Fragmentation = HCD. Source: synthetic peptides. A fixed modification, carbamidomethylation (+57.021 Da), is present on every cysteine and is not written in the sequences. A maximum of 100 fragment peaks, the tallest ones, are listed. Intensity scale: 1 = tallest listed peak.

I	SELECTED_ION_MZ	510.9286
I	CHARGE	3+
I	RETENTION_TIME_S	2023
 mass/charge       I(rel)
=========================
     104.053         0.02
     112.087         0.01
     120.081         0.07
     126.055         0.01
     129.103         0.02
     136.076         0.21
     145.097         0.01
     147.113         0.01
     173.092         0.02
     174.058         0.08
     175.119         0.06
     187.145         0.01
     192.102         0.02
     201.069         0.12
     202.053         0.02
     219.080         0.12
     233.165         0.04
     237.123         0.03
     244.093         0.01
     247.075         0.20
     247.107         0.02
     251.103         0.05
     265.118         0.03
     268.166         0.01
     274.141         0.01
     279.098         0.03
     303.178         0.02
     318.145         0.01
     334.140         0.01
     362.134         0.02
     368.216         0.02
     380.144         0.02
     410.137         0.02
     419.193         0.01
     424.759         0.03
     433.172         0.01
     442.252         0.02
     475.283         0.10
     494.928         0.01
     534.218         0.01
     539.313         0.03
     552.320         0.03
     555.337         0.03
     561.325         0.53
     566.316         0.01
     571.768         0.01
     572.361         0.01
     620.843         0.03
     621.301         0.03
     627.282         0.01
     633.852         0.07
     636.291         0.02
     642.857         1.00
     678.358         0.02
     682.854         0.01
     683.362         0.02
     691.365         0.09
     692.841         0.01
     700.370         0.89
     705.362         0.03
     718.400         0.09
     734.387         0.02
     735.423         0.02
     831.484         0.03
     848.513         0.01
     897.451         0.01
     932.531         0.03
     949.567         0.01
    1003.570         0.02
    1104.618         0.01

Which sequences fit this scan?
MDYTATIYLRQR
Est. probability: 99%

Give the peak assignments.
175.119 [y1]; 303.178 [y2]; 572.361 [y4]; 735.423 [y5]; 368.216 [y5^2]; 848.513 [y6]; 424.759 [y6^2]; 949.567 [y7]; 475.283 [y7^2]; 561.325 [y9^2]; 642.857 [y10^2]; 700.370 [y11^2]; 247.075 [b2]; 410.137 [b3]; 442.252 [y3-NH3]; 555.337 [y4-NH3]; 718.400 [y5-NH3]; 831.484 [y6-NH3]; 932.531 [y7-NH3]; 1003.570 [y8-NH3]; 1104.618 [y9-NH3]; 552.320 [y9-H2O^2]; 633.852 [y10-H2O^2]; 691.365 [y11-H2O^2]; 219.080 [a2]; 145.097 [internal TA-CO]; 173.092 [internal TA]; 237.123 [internal YT-CO]; 247.107 [internal YT-H2O]; 251.103 [internal DY-CO]; 265.118 [internal YT]; 274.141 [internal TAT]; 279.098 [internal DY]; 362.134 [internal DYT-H2O]; 380.144 [internal DYT]; 104.053 [Imm-M]; 112.087 [Imm-R-NH3]; 136.076 [Imm-Y]

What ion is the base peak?
At m/z 642.857: y10^2, corresponding to the last 10 residues (YTATIYLRQR), charge 2+.